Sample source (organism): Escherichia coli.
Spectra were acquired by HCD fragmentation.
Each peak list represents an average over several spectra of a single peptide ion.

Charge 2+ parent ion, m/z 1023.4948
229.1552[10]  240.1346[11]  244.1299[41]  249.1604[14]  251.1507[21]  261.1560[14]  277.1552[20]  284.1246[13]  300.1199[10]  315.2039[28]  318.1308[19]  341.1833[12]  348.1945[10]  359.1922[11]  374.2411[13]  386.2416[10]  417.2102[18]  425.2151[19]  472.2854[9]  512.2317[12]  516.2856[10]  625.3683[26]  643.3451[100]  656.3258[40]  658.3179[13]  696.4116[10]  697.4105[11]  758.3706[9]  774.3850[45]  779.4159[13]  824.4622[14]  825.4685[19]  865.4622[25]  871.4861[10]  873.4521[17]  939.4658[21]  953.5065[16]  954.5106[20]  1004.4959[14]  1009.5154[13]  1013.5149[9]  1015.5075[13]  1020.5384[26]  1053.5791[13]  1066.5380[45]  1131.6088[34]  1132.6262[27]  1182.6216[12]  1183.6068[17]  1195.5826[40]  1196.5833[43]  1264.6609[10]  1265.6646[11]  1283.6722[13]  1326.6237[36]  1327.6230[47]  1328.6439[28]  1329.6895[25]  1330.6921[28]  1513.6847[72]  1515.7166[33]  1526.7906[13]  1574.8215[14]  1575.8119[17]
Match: LYASVWMEGGSPLMVYSR
Chance of being right: 90%
Calculated monoisotopic mass: 2044.9751 Da; Share of listed intensity explained: 27%; Cleavages seen: 8 of 17; Protein match: Ferrochelatase (hemH, P23871); Position in protein: 64-81
Assigned peaks:
| m/z | ion |
|---|---|
| 425.22 | y3 |
| 865.46 | y7 |
| 1009.52 | y9 |
| 1066.54 | y10 |
| 1195.58 | y11 |
| 1326.62 | y12 |
| 277.16 | b2 |
| 348.19 | b3 |
| 417.21 | b4-H2O |
| 516.29 | b5-H2O |
| 249.16 | a2 |
| 1196.58 | y11 13C |
| 1327.62 | y12 13C |
| 1328.64 | y12 13C2 |